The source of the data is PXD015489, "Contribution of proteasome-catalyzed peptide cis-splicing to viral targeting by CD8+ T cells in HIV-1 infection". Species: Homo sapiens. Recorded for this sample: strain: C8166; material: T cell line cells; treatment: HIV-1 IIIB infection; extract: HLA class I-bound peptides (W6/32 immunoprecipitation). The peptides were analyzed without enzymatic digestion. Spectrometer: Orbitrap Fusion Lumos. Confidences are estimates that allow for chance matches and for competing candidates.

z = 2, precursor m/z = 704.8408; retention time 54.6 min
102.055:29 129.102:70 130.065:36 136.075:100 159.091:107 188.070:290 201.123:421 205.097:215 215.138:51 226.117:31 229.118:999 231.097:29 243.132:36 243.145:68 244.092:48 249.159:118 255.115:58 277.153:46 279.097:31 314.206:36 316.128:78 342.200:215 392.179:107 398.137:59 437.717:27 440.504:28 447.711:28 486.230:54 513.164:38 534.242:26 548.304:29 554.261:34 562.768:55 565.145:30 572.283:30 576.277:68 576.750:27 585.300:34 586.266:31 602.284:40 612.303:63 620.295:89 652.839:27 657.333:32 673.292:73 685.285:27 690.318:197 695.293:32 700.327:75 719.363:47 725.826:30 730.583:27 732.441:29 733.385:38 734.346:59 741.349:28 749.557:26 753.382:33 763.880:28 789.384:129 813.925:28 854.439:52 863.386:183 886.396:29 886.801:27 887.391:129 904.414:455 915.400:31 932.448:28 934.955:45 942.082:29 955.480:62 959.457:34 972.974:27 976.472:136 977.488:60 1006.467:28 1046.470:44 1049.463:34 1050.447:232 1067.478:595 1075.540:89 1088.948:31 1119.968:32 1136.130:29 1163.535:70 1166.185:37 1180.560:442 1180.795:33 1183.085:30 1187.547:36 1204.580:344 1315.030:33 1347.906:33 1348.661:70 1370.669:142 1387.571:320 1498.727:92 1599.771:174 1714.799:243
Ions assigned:
immonium E 102.055
immonium Y 136.075
immonium W 159.091
a2 201.123
y1 205.097
EI-CO internal 215.138
b2 229.118
EI internal 243.132
NK internal 243.145
NE internal 244.092
IY-CO internal 249.159
IY internal 277.153
YD internal 279.097
a3 314.206
y2-H2O 316.128
b3 342.200
IYD internal 392.179
NKNE internal 486.230
y8²⁺ 534.242
y4 576.277
b5-H2O 602.284
b5 620.295
y5-NH3 673.292
y5 690.318
b6 719.363
y6 789.384
y7-H2O 886.396
y7-NH3 887.391
y7 904.414
y8-H2O 1049.463
y8-NH3 1050.447
y8 1067.478
b9 1075.540
y9-NH3 1163.535
y9 1180.560
b10-NH3 1187.547
b10 1204.580
Sequence: VEIYDVNKNEW - almost certain, 99%
Monoisotopic mass: 1407.6670 Da; Bonds covered: 8 of 10; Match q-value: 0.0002; From protein: Kelch repeat and BTB domain-containing protein 2 (KBTBD2, Q8IY47); Residues: 499-509; Taxon: Homo sapiens; Observed mass: 1407.667 Da